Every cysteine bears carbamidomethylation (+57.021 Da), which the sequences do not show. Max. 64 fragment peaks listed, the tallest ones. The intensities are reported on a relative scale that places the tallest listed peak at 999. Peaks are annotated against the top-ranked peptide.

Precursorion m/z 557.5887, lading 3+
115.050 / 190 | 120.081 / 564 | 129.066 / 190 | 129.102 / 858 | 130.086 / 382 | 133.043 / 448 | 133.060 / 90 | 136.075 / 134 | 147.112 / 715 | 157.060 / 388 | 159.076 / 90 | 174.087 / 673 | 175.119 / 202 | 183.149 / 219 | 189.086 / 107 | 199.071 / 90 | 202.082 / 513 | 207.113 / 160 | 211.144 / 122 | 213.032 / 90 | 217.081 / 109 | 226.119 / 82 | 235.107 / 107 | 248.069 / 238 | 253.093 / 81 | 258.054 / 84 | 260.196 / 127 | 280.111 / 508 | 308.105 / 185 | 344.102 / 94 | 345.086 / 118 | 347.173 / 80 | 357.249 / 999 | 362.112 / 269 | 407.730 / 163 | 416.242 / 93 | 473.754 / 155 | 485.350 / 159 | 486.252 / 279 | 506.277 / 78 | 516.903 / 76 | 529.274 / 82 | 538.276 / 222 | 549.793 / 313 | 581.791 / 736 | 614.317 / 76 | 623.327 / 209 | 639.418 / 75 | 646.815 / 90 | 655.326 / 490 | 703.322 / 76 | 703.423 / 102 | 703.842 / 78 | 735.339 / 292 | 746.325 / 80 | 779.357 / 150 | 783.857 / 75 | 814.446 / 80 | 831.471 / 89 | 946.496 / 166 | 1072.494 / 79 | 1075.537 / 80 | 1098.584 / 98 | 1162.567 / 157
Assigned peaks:
y1 +K 147.112
y2 +I 260.196
y3 +P 357.249
y6 +M[Oxidation]AK 703.423
y7 +Q 831.471
y7^2+ 416.242
y8 +D 946.496
y8^2+ 473.754
y9 +E 1075.537
y9^2+ 538.276
y10 +S 1162.567
y10^2+ 581.791
y11^2+ +F 655.326
y12^2+ +C 735.339
b2 +NS 202.082
b3 +C 362.112
y1-H2O 129.102
y1-NH3 130.086
y6-CH4SO 639.418
y7-NH3 814.446
y7-NH3^2+ 407.730
y9-CH4SO^2+ 506.277
y9-H2O^2+ 529.274
y10-CH4SO 1098.584
y10-CH4SO^2+ 549.793
y11-CH4SO^2+ 623.327
y11-NH3^2+ 646.815
b3-H2O 344.102
b3-NH3 345.086
a2 174.087
internal-PI-CO 183.149
internal-SE-CO 189.086
internal-SE-H2O 199.071
internal-FS-CO 207.113
internal-PI 211.144
internal-SE 217.081
internal-FS 235.107
internal-SC 248.069
internal-CF-CO 280.111
internal-CF 308.105
internal-M[Oxidation]AK 347.173
imm F 120.081
imm C(cam) 133.043
Interpretation: NSCFSEDQM[Oxidation]AKPIK
Posterior probability: 99%
Molecular formula: C69H111N19O25S2; Matched intensity: 81%; Precursor neutral mass: 1669.744 Da; Stretches of unproven order: N1-S2, M9-K11

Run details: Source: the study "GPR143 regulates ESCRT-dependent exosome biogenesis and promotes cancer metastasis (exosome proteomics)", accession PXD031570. The sample was prepared from Homo sapiens. Sample details: strain: MCF7; material: exosomes. Spectra from Q Exactive.